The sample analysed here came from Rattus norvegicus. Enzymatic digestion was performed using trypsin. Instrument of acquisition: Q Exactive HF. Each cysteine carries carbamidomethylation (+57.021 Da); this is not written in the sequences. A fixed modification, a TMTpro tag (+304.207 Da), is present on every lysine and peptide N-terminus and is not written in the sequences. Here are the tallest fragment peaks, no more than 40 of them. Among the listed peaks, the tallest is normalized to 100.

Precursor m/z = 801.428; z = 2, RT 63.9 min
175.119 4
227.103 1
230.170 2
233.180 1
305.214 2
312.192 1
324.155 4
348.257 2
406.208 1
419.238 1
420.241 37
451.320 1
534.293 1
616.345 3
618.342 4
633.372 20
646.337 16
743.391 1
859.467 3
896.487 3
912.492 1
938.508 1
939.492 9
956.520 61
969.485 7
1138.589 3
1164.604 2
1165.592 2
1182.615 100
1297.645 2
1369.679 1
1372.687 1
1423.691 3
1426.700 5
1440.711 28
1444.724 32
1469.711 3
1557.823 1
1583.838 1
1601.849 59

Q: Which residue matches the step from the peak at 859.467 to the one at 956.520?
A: The separation is 97.053, consistent with proline (P) at residue mass 97.053.

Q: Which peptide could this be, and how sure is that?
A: DPEPPEPLTFR, 99%

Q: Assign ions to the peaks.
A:
* 1182.62 = y10
* 956.52 = y8
* 1601.85 = parent
* 420.24 = b1
* 633.37 = y5
* 646.34 = b3
* 939.49 = y8-NH3
* 969.49 = b6
* 175.12 = y1
* 324.16 = int PEP
* 618.34 = a3
* 859.47 = y7
* 616.35 = y5-NH3
* 305.21 = tag ion
* 1165.59 = y10-NH3
* 1164.60 = y10-H2O
* 743.39 = b4
* 534.29 = int PPEPL
* 227.10 = int PE
* 312.19 = int PLT
* 406.21 = y3-NH3
* 938.51 = y8-H2O

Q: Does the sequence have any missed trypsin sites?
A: Zero.

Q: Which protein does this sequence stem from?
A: Protein bassoon (Bsn, O88778), residues 1939 to 1949.

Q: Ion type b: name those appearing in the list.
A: b1, b3, b4 and b6.